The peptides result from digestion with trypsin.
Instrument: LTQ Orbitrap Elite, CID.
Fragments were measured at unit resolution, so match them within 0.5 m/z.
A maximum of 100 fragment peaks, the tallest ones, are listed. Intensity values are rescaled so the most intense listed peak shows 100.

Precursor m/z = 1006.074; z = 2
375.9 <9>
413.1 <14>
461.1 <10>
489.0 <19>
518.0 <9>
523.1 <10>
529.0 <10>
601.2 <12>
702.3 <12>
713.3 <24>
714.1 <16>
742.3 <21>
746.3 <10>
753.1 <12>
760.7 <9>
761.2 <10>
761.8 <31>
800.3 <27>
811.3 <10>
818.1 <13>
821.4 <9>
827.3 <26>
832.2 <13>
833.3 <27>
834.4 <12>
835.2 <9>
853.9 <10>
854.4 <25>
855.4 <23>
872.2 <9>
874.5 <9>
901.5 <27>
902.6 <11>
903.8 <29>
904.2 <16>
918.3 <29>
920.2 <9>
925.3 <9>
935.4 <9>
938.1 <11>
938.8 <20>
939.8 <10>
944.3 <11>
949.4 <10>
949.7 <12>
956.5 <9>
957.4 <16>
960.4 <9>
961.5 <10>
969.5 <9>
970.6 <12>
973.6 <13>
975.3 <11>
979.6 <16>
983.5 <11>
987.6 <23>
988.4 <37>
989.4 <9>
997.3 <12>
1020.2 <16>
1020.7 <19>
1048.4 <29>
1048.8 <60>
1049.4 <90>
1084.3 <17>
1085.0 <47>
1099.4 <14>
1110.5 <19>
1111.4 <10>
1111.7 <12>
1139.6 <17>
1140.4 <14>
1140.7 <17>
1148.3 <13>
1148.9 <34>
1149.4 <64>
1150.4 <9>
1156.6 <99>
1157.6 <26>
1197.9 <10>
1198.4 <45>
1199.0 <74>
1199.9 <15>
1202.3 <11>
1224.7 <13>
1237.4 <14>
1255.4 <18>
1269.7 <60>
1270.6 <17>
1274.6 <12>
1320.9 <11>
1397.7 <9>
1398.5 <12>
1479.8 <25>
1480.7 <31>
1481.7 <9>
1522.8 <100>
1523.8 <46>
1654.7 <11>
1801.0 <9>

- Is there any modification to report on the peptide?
  No, there is none to report.

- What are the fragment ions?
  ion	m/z
y7	713.3
y8 +S	800.3
y9 +T	901.5
y12 +GVV	1156.6
y13 +I	1269.7
y16 +PGV	1522.8
y16^2	761.8
y18 +FM	1801.0
y19^2 +P	949.7
b7	742.3
y12-NH3	1139.6
y10-NH3 or a10	983.5
precursor-H2O^2	997.3
y9 M+1	902.6
y12 M+1	1157.6
y13 M+1	1270.6
y16 M+1	1523.8

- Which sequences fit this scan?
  {"LPFMPGVIGVVTSPTGAVIR": "confident, 99%"}

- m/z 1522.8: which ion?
  The ion y16 gives the peak at m/z 1522.8; it corresponds to the last 16 residues (PGVIGVVTSPTGAVIR), charge 1+.

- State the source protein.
  Exodeoxyribonuclease 7 large subunit (xseA, A0A179BGH8, Rhizobium leguminosarum), residues 142 to 161; the same sequence is also encoded elsewhere (other genes: 1).